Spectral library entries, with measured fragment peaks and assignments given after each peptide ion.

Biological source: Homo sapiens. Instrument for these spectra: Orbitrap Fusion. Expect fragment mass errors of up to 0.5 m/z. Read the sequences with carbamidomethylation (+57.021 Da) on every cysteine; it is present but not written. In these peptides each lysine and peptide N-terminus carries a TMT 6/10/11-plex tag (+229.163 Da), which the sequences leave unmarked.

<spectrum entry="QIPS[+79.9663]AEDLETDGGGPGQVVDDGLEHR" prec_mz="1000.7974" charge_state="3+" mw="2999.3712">
<mass_to_charge>168.02 172.09 175.03 186.05 204.00 229.13 230.08 273.96 283.12 312.09 330.27 340.07 340.94 354.37 358.15 359.10 366.03 376.19 382.10 413.14 443.18 444.11 471.21 472.23 476.89 482.14 575.32 588.19 611.28 612.29 653.24 661.42 689.71 709.22 726.24 727.21 749.30 837.34 841.24 842.19 934.24 940.32 941.34 952.36 953.30 1039.35 1040.34 1050.30 1051.30 1065.37 1145.61 1150.45 1167.43 1194.44 1195.54 1224.46 1321.51 1322.53 1378.46 1492.57 1493.53 1524.50 1581.63 1582.65</mass_to_charge>
<abundance>19 10 23 20 42 11 21 12 27 30 9 9 9 11 47 9 19 15 10 8 13 8 100 14 48 9 11 8 65 20 11 16 7 9 38 18 8 12 24 16 9 45 31 31 16 30 17 15 10 18 18 9 7 14 9 8 22 14 7 9 11 9 10 11</abundance>
<assignment>"" "" "y1" "" "" "" "" "" "" "y2" "" "" "" "" "b1" "b1 isotope" "" "" "" "" "a2" "" "b2" "b2 isotope" "" "" "" "" "y5" "y5 isotope" "" "y12^2" "y13^2" "y6-NH3 or y14-H2O^2" "y6" "y6 isotope" "" "b6-H3PO4" "y7" "y7 isotope" "" "y8" "y8 isotope" "b7-H3PO4" "b7-H3PO4 isotope" "y9" "y9 isotope" "b7" "b7 isotope" "" "" "y10-NH3" "y10" "b9-H3PO4" "" "y11" "y12" "y12 isotope" "y13" "y15" "" "" "b14-H3PO4" "b14-H3PO4 isotope"</assignment>
</spectrum>
Reliability: very high, 99%